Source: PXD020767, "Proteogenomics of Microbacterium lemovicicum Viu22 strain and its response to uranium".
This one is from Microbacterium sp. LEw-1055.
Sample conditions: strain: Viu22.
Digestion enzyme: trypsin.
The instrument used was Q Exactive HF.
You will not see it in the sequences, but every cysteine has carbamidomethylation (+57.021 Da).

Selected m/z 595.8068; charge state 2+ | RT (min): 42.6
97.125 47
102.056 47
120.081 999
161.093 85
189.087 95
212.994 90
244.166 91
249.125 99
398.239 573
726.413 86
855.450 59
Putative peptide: TSFESAVAPGPK (fairly high)
Modifications: none | Calculated monoisotopic mass: 1189.5979 Da | Mass error: +1.0 ppm | Explained intensity: 90% | Backbone bonds with an ion: 5 of 11 | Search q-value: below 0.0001 | Measured neutral mass: 1189.599 Da
Annotated peaks:
- 120.081: immonium F
- 398.239: y4
- 189.087: b2
- 244.166: y2
- 726.413: y8
- 161.093: a2
- 855.450: y9
- 102.056: immonium E